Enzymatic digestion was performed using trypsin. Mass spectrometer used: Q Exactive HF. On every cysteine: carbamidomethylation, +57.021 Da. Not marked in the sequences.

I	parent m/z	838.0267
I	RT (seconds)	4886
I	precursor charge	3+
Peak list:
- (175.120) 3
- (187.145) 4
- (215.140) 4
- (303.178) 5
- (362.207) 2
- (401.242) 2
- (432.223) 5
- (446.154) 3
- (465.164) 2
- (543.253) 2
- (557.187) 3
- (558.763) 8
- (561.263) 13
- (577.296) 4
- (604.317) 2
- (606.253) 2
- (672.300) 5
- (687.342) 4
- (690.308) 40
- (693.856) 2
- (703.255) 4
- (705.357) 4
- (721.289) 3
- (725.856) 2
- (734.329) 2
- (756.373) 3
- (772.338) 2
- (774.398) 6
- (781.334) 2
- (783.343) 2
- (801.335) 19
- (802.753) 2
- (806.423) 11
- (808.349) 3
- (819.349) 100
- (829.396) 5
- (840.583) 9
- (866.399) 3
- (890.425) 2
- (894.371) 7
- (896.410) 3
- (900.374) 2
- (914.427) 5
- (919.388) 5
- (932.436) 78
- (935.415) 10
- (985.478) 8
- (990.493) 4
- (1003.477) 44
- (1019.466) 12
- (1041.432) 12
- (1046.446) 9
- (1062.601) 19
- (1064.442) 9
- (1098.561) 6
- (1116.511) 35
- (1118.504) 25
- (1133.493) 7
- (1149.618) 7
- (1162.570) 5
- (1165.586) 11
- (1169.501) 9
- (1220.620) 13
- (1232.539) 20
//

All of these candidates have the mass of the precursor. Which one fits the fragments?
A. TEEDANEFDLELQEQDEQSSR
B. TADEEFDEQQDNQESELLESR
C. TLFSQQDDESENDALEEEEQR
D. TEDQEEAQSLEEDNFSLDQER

Best fit: C

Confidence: very strong, 99%
Assigned peaks: y1+ +R 175.120, y2+ +Q 303.178, y3+ +E 432.223, y4+ +E 561.263, y5+ +E 690.308, y6+ +E 819.349, y7+ +L 932.436, y8+ +A 1003.477, y9+ +D 1118.504, y10+ +N 1232.539, b2+ +TL 215.140, b3+ +F 362.207, b5+ +SQ 577.296, b6+ +Q 705.357, b8+ +DD 935.415, b9+ +E 1064.442, y4-H2O+ 543.253, y5-H2O+ 672.300, y6-H2O+ 801.335, y7-H2O+ 914.427, b6-H2O+ 687.342, b9-H2O+ 1046.446, b10-H2O+ 1133.493, a2+ 187.145, internal SEND 446.154